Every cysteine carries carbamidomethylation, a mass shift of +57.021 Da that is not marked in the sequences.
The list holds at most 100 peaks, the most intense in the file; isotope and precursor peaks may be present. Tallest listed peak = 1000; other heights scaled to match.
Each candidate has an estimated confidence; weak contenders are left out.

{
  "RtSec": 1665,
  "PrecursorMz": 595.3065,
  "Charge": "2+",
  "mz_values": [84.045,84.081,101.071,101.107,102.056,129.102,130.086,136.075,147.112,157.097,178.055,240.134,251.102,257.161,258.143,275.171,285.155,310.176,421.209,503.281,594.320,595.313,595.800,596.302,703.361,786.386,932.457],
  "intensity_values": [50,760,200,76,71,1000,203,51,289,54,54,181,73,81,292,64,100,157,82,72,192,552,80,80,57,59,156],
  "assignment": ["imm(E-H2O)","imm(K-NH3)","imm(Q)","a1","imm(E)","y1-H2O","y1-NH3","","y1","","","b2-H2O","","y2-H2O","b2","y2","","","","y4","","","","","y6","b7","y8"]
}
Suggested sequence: KETQAEVEQK (near certain, 99%)
Mods: none
Matched intensity: 71%
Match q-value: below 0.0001
Neutral mass: 1188.598 Da
Residues whose order the peaks leave open: K1-E2, T3-Q4, A5-E6

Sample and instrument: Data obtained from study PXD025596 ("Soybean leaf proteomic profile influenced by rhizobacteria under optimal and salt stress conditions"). The sample was obtained from Glycine max. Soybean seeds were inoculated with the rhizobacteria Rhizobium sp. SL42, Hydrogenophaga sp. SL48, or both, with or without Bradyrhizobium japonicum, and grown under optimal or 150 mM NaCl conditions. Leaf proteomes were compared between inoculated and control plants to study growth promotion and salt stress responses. Conditions of this sample: material: leaf; setting: growth chamber, vermiculite; time: 28 days after planting. Digestion enzyme: trypsin. Run on Q Exactive HF.